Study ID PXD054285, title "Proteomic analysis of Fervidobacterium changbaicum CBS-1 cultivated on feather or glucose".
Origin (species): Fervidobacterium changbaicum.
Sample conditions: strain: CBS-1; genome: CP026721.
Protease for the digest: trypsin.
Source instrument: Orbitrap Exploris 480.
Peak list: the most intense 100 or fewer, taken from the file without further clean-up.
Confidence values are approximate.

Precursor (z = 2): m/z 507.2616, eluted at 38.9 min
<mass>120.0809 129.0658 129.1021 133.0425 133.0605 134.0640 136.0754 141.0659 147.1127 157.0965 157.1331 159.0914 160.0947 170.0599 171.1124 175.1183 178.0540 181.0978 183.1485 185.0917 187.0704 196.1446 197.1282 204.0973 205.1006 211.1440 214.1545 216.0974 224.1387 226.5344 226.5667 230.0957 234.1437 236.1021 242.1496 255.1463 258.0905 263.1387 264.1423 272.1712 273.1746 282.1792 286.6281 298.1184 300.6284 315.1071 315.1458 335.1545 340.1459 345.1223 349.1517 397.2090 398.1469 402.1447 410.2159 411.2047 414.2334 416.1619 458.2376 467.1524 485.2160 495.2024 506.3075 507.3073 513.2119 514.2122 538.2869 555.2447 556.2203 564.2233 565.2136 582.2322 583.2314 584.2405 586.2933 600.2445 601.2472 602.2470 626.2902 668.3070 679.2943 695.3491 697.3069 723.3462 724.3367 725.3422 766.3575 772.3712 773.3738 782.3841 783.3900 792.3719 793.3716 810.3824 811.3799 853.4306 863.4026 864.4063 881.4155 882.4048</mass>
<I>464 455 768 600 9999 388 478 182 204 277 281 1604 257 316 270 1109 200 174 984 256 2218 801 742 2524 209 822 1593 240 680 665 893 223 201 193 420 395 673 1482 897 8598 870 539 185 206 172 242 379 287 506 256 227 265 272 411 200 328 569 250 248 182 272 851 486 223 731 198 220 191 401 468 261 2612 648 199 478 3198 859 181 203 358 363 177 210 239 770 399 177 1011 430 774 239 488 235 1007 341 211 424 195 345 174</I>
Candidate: QIWQADPR (prob. 98%)
Modifications: none
Mass error: -0.4 ppm
Bonds covered: 5 of 7
Taxon: Fervidobacterium changbaicum
Residues whose order the peaks leave open: Q1-I2, A5-D6
Explained peaks:
y_2 272.1712
imm. W 159.0914
a_2 214.1545
y_1 175.1183
y_6 772.3712
y_2 isotope 273.1746
b_6-H2O 724.3367
b_2-H2O 224.1387
y_5 586.2933
y_6 isotope 773.3738
b_2 242.1496
b_6-H2O isotope 725.3422
y_2-NH3 255.1463
b_3-NH3 411.2047
imm. W isotope 160.0947
y_4 458.2376
b_3-H2O 410.2159